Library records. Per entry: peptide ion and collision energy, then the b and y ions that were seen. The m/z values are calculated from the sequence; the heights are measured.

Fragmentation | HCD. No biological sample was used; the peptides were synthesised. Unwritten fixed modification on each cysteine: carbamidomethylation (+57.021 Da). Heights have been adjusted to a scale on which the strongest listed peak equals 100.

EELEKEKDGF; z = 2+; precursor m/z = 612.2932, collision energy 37
(166.086 97) y1;
(223.108 50) y2;
(259.092 100) b2;
(338.135 22) y3;
(362.187 6) y6^2;
(372.177 12) b3;
(426.709 5) y7^2;
(443.729 2) b7^2;
(466.230 58) y4;
(483.251 28) y8^2;
(529.754 16) b9^2;
(547.772 6) y9^2;
(595.272 26) y5;
(629.314 4) b5;
(723.367 48) y6;
(758.357 12) b6;
(852.410 34) y7;
(886.452 8) b7;
(965.494 25) y8;
(1001.479 2) b8;
(1058.500 4) b9;
(1094.536 2) y9

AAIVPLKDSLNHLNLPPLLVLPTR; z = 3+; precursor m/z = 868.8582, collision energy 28
(143.081 2) b2;
(175.119 2) y1;
(256.166 58) b3;
(355.234 23) b4;
(373.219 5) y3;
(452.287 3) b5;
(486.303 6) y4;
(503.326 60) y9^2;
(585.372 3) y5;
(630.359 26) b12^2;
(686.901 22) b13^2;
(698.456 3) y6;
(741.961 5) y13^2;
(743.922 45) b14^2;
(800.464 66) b15^2;
(808.493 5) b8;
(848.991 4) b16^2;
(899.041 4) y16^2;
(908.593 14) y8;
(954.059 3) b18^2;
(956.554 6) y17^2;
(1005.646 100) y9;
(1020.602 7) y18^2;
(1116.678 4) b21^2;
(1118.730 9) y10;
(1122.652 7) b11;
(1125.670 91) y20^2;
(1175.204 7) y21^2;
(1232.772 24) y11;
(1345.857 6) y12;
(1599.922 10) b15

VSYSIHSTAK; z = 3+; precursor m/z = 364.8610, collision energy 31
(147.113 35) y1;
(187.108 14) b2;
(218.150 12) y2;
(272.148 20) y5^2;
(319.198 13) y3;
(328.690 13) y6^2;
(372.206 21) y7^2;
(406.230 47) y4;
(453.738 28) y8^2;
(497.254 16) y9^2;
(543.289 72) y5;
(656.373 30) y6;
(743.405 100) y7